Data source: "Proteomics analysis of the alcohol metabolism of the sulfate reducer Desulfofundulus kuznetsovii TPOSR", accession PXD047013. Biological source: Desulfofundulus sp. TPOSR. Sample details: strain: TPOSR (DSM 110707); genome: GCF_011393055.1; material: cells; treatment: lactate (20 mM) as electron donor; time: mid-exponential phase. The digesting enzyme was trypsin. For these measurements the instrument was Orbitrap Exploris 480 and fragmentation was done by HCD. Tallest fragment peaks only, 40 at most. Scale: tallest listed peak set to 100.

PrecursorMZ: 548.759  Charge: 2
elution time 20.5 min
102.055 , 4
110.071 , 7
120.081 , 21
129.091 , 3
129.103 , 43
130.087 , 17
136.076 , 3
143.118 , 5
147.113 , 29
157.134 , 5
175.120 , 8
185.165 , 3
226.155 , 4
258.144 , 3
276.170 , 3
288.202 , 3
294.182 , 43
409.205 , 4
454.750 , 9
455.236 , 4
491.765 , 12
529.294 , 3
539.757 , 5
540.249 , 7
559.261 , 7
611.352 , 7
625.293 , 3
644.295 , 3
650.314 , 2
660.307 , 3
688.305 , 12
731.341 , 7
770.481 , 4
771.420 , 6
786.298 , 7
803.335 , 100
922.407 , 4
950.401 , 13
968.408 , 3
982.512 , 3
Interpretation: RDTWEDFK
Confidence in the match: 99%
Lower-ranked matches: none
Elemental formula: C49H69N13O16 | Calculated monoisotopic mass: 1095.4985 Da | Matched intensity: 75% | Bonds covered: 4 of 7 | Residues the ladder does not order: R1-W4
Peak assignments: 803.335 b6, 129.103 y1-H2O, 294.182 y2, 147.113 y1, 120.081 imm(F), 130.087 y1-NH3, 950.401 b7, 688.305 b5, 540.249 precursor-NH3++, 559.261 b4, 786.298 b6-NH3, 539.757 precursor-H2O++, 409.205 y3, 922.407 y7-H2O, 102.055 imm(E), 660.307 a5, 276.170 y2-H2O